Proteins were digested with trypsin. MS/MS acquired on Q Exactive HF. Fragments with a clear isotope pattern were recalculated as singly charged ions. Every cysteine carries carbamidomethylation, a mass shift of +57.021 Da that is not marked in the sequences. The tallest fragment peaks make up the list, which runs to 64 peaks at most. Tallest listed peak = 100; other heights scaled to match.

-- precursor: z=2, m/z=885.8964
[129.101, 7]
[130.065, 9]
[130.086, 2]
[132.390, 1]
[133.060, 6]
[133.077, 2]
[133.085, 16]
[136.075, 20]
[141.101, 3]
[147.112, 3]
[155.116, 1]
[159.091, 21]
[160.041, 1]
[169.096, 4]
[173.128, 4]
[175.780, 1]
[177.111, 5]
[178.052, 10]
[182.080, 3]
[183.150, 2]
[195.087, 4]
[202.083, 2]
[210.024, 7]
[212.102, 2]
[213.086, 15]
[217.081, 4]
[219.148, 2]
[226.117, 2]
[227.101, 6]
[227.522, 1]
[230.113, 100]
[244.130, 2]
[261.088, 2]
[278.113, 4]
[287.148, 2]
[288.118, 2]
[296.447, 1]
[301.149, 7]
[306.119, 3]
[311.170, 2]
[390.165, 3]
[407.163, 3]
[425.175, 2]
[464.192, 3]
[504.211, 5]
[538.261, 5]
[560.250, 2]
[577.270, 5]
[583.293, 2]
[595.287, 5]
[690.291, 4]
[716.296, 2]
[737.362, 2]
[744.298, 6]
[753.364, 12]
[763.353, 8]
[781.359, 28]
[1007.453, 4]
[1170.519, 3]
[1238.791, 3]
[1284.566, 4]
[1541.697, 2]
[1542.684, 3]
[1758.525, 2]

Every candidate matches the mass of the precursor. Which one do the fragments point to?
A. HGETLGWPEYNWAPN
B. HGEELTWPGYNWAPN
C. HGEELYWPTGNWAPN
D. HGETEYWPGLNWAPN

Candidate A. Matching the b and y ions to the spectrum gives 11 for A, 8 for B, 7 for C and 8 for D.

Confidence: 0.99
Assignments: 230.113 y2+, 781.359 b7+, 159.091 imm W, 136.075 imm Y, 213.086 y2-NH3+, 753.364 a7+, 763.353 b7-H2O+, 301.149 y3+, 133.060 y1+, 227.101 PE internal, 595.287 b6+, 538.261 b5+, 504.211 PEYN internal, 577.270 b6-H2O+, 690.291 PEYNW internal, 1007.453 b9+, 169.096 AP internal, 195.087 b2+, 278.113 YN internal, 1284.566 b11+, 390.165 PEY internal, 464.192 YNW internal, 141.101 AP-CO internal, 1170.519 b10+, 407.163 b4-H2O+, 306.119 b3-H2O+, 212.102 y2-H2O+, 288.118 GET internal, 425.175 b4+